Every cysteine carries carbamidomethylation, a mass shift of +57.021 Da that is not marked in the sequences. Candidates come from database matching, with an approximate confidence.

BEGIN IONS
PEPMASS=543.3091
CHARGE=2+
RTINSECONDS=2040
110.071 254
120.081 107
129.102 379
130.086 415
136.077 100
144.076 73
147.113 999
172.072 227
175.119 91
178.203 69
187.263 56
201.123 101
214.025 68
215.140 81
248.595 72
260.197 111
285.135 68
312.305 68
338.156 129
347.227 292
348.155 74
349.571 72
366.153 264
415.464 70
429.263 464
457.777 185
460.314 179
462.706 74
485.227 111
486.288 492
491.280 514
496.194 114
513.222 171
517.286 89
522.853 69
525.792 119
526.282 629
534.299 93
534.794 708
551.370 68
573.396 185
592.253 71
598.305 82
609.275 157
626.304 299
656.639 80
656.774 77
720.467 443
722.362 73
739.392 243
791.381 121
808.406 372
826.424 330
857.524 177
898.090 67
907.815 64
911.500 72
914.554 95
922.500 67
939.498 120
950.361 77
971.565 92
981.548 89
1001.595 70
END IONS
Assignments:
m/z 147.113: y1+ +K
m/z 260.197: y2+ +I
m/z 347.227: y3+ +S
m/z 460.314: y4+ +I
m/z 573.396: y5+ +L
m/z 720.467: y6+ +F
m/z 857.524: y7+ +H
m/z 429.263: y7++
m/z 914.554: y8+ +G
m/z 457.777: y8++
m/z 971.565: y9+ +G
m/z 486.288: y9++
m/z 172.072: b2+ +NG
m/z 366.153: b4+ +GH
m/z 513.222: b5+ +F
m/z 626.304: b6+ +L
m/z 739.392: b7+ +I
m/z 826.424: b8+ +S
m/z 939.498: b9+ +I
m/z 129.102: y1-H2O+
m/z 130.086: y1-NH3+
m/z 496.194: b5-NH3+
m/z 609.275: b6-NH3+
m/z 722.362: b7-NH3+
m/z 808.406: b8-H2O+
m/z 144.076: a2+
m/z 338.156: a4+
m/z 485.227: a5+
m/z 534.299: precursor-H2O++
m/z 534.794: precursor-NH3++
m/z 201.123: int IS
m/z 285.135: int HF
m/z 110.071: immonium H
m/z 120.081: immonium F
Putative peptide: NGGHFLISIK (0.99)
Precursor neutral mass: 1084.604 Da
Order taken from the database: none

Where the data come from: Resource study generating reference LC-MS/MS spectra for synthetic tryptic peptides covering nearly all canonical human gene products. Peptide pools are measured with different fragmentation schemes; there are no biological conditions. Experimental condition: run type: standard. Method used for fragmentation: HCD. Origin: chemical peptide synthesis.